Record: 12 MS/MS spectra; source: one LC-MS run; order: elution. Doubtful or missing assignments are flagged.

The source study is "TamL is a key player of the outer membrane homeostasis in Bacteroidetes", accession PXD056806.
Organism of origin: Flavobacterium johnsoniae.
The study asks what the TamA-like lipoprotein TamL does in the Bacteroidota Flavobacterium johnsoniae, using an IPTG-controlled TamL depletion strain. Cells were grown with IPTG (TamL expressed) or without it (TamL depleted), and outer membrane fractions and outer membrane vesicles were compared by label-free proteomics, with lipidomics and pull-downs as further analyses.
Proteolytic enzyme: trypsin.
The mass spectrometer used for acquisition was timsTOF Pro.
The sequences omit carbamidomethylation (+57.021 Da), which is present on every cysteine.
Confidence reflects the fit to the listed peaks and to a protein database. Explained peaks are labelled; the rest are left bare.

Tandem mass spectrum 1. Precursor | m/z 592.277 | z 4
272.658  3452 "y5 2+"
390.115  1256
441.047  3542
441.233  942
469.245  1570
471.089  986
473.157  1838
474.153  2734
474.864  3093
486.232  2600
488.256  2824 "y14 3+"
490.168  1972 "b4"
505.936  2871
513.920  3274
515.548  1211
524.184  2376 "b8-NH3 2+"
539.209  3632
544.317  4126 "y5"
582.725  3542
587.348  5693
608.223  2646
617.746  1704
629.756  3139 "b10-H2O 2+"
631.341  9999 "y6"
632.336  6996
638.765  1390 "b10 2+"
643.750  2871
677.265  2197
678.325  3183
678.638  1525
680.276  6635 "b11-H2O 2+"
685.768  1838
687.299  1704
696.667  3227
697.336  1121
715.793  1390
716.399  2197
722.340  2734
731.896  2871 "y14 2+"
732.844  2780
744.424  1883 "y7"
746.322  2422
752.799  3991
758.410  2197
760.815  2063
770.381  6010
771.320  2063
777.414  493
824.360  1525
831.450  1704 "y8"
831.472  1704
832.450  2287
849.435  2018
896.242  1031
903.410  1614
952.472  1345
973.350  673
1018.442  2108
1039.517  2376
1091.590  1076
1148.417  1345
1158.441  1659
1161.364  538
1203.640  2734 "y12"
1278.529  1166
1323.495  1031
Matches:
1) TCNNYNHCVLTSASISPDGKK (90%)
Chemical formula: C97H156N30O35S2 | Share of listed intensity explained: 27% | Bonds covered: 8 of 20 | Order not fixed by the main ion series: T1-N4, Y5-H7, C8-V9, T11-A13, P17-K21

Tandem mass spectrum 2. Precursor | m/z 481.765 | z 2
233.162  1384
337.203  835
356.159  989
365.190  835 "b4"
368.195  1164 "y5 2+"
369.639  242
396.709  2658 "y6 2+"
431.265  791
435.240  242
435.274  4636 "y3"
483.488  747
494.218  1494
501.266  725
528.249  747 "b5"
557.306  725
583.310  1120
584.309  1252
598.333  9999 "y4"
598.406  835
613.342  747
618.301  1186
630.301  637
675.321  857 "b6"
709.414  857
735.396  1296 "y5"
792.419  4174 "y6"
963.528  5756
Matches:
1) GLGHYFLR (99%)
Chemical formula: C46H67N13O10 | Share of listed intensity explained: 56% | Bonds covered: 5 of 7 | Order not fixed by the main ion series: G1-L2, L7-R8

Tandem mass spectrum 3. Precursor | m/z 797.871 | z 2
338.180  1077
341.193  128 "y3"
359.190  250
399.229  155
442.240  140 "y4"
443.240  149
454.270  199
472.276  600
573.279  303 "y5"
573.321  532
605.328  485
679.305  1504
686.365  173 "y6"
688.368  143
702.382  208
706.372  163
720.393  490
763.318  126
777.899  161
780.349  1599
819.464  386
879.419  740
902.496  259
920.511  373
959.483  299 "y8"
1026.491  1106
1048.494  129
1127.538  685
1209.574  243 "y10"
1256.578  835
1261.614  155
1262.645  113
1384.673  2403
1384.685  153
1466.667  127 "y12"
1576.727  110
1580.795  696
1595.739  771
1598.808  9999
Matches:
1) GAEQSYCILMTGHK (90%)
Chemical formula: C67H107N19O22S2 | Share of listed intensity explained: 5% | Bonds covered: 7 of 13 | Order not fixed by the main ion series: G1-A2, E3-Q4, S5-Y6, C7-I8, G12-K14

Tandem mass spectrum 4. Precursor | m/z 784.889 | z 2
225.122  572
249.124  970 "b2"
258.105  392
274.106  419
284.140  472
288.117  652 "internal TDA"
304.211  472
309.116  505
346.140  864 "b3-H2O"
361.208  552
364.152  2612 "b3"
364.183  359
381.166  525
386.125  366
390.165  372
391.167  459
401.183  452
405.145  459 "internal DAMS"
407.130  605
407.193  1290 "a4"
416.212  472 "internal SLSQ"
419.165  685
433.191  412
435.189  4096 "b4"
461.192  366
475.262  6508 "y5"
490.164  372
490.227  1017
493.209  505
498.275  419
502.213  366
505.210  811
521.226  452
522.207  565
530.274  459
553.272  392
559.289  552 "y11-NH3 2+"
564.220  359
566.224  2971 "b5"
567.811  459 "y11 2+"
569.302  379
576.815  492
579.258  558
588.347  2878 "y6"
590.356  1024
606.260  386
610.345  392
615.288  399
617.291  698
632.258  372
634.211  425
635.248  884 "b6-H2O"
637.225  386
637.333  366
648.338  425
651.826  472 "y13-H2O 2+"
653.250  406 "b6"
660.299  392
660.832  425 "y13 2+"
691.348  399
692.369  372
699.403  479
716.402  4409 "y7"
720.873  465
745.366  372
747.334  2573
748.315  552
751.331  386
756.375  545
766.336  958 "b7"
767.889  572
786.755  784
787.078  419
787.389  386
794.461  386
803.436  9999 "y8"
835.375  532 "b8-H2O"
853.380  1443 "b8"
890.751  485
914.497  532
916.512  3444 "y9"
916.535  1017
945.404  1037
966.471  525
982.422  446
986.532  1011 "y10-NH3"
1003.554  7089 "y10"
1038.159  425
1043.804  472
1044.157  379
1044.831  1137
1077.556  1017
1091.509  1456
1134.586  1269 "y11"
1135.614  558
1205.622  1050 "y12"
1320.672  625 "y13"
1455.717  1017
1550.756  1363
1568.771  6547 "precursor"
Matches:
1) FTDAMSLSQIGGSVR (99%)
Chemical formula: C66H109N19O23S | Share of listed intensity explained: 61% | Bonds covered: 9 of 14 | Order not fixed by the main ion series: F1-T2, G11-R15

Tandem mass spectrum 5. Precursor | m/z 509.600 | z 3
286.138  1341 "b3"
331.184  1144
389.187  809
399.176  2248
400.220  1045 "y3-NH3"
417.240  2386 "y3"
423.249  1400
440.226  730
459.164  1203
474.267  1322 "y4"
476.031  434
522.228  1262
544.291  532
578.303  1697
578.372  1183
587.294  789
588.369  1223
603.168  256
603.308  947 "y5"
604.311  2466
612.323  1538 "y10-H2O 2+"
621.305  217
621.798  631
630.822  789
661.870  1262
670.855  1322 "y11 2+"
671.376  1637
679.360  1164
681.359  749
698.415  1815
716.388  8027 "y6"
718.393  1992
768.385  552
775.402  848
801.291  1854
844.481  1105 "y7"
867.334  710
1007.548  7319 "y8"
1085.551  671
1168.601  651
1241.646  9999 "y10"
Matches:
1) DAVSFYKIEGELR (99%)
Chemical formula: C69H107N17O22 | Share of listed intensity explained: 52% | Bonds covered: 8 of 12 | Order not fixed by the main ion series: D1-A2, S4-F5, E11-R13

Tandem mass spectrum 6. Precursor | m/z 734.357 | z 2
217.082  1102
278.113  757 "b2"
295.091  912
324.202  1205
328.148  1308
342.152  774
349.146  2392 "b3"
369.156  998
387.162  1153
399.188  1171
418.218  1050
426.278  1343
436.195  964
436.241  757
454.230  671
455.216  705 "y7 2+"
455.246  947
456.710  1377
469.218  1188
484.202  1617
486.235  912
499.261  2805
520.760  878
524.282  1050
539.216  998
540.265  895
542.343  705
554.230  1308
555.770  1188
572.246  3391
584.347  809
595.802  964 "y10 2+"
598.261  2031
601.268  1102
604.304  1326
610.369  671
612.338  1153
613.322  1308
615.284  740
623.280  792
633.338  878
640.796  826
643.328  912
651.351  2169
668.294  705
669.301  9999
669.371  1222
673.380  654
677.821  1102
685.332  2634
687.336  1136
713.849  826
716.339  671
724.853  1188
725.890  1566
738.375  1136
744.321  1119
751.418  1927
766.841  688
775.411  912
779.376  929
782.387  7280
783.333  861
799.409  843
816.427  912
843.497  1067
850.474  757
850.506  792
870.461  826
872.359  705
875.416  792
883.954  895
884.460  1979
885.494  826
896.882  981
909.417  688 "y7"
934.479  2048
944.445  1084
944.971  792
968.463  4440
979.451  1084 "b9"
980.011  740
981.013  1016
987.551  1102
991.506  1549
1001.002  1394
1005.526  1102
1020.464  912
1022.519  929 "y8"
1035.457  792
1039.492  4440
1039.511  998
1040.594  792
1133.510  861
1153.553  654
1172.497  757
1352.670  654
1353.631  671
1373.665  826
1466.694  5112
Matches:
1) NYAPIGDTFWQR (90%)
Chemical formula: C68H94N18O19 | Share of listed intensity explained: 6% | Bonds covered: 5 of 11 | Order not fixed by the main ion series: N1-Y2, G6-F9, W10-R12

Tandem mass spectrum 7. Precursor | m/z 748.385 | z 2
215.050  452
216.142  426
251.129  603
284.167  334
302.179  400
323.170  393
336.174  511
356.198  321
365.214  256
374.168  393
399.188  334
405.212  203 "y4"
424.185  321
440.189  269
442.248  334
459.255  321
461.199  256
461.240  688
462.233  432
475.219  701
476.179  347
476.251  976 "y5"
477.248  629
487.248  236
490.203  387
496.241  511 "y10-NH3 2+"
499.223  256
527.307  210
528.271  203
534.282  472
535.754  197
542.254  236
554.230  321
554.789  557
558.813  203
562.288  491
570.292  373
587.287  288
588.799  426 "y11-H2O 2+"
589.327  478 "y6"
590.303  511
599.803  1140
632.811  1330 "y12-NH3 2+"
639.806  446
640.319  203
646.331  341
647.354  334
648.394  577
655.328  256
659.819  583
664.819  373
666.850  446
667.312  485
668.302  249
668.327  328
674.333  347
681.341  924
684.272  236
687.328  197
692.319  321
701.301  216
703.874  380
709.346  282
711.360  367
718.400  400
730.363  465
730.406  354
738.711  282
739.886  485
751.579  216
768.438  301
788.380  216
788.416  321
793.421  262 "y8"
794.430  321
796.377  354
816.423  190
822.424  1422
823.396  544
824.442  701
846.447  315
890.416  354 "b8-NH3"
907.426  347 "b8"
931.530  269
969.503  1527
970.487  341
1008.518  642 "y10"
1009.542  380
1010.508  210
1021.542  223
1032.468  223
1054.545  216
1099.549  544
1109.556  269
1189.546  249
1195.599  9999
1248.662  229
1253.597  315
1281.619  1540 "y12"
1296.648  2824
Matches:
1) TISWNTFGIAGSNK (90%)
Chemical formula: C67H102N18O21 | Share of listed intensity explained: 13% | Bonds covered: 6 of 13 | Order not fixed by the main ion series: T1-I2, S3-W4, N5-T6, F7-G8, G11-K14

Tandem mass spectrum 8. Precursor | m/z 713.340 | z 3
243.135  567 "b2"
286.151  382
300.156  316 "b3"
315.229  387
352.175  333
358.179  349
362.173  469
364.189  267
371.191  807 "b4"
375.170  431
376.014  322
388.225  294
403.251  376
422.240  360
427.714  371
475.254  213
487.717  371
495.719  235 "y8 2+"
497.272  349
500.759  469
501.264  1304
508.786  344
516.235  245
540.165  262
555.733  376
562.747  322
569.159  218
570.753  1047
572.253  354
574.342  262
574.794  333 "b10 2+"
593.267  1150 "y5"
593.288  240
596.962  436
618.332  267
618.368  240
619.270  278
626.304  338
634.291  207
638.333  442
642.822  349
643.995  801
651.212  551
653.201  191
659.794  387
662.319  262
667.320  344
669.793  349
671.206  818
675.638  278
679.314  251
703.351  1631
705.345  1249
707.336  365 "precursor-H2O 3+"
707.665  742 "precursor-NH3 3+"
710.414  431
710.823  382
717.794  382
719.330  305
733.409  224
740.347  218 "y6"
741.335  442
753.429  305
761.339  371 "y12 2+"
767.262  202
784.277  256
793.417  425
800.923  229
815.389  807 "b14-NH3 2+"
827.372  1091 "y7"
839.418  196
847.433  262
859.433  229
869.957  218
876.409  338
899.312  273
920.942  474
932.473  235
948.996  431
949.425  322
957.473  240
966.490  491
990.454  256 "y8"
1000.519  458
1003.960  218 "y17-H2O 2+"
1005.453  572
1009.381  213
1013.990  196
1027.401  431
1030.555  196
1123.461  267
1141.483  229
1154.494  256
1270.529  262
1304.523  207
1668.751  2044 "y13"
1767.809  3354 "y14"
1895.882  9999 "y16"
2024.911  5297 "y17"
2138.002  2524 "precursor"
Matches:
1) IEGAVFRPDYYSFTEGMR (99%)
Chemical formula: C97H140N24O29S | Share of listed intensity explained: 50% | Bonds covered: 10 of 17 | Order not fixed by the main ion series: R7-Y10, T14-R18

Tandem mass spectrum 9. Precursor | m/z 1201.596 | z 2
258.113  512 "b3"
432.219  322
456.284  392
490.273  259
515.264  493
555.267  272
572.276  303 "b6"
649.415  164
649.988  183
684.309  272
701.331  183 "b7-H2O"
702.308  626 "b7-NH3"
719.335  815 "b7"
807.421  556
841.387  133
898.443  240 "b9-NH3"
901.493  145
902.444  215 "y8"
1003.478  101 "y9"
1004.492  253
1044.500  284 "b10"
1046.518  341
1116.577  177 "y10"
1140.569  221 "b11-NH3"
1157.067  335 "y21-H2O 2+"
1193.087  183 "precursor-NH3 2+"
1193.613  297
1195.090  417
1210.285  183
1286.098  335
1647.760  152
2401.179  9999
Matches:
1) ADASLNFPVEIEITNNANNDLK (90%)
Chemical formula: C103H164N28O38 | Share of listed intensity explained: 22% | Bonds covered: 7 of 21 | Order not fixed by the main ion series: A1-A3, S4-N6, P8-E10, I11-E12, N15-K22

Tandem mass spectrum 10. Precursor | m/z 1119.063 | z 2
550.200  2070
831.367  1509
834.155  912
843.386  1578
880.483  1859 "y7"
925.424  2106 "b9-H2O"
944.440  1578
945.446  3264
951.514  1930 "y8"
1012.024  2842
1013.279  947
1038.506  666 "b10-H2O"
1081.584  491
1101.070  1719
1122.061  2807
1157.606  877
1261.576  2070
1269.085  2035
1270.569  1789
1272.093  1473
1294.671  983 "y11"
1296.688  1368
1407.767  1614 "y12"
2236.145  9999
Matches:
1) TNPDDSSLILTEANLYLETK (60%)

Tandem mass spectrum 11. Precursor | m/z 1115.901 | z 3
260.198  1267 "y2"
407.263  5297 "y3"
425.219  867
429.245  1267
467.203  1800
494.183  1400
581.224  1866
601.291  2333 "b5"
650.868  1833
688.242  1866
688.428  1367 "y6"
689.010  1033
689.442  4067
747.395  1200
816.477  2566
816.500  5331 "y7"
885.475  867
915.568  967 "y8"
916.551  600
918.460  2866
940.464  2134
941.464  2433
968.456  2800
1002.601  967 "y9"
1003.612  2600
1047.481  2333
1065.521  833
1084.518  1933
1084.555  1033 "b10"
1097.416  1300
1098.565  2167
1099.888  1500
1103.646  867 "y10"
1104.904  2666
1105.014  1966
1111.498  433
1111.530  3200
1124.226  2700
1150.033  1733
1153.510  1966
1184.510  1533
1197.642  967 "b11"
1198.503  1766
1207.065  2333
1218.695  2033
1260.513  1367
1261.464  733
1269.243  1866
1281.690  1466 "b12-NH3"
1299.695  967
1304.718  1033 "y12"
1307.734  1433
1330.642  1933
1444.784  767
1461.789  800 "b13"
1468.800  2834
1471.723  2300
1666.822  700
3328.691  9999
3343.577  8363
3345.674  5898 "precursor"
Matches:
1) IPFENPSVSLITYSDNTYSNTSVQPAIFLK (90%)
Chemical formula: C153H233N35O49 | Share of listed intensity explained: 23% | Bonds covered: 12 of 29 | Order not fixed by the main ion series: I1-N5, P6-L10, T12-Y13, S14-Y18, S19-N20, P25-I27, L29-K30

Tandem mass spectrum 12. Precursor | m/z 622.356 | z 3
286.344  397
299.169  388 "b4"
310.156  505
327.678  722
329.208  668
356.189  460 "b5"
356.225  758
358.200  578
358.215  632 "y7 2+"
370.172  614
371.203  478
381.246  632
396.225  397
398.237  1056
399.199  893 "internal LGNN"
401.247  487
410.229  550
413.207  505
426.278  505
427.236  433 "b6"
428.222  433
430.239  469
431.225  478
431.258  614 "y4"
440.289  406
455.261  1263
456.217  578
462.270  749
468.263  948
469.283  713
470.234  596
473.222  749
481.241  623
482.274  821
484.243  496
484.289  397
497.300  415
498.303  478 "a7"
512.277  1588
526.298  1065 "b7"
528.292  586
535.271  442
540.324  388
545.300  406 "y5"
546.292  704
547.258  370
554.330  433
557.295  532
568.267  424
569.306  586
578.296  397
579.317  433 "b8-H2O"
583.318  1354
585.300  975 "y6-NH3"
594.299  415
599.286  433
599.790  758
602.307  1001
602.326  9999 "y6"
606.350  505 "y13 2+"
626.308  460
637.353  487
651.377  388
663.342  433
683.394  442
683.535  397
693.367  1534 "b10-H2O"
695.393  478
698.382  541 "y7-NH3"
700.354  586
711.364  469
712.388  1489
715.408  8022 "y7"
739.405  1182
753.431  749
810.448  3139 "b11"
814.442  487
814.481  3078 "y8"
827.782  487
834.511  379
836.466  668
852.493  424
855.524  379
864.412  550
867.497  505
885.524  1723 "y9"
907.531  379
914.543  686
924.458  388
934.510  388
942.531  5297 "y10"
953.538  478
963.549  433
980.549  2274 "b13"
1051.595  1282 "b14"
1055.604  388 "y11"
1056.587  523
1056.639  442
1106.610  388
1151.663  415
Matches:
1) GAGIGAVAGGVIGAVLGNNLGK (99%)
Chemical formula: C81H141N25O25 | Share of listed intensity explained: 50% | Bonds covered: 13 of 21 | Order not fixed by the main ion series: G1-I4, A8-G9, G10-V11, N19-K22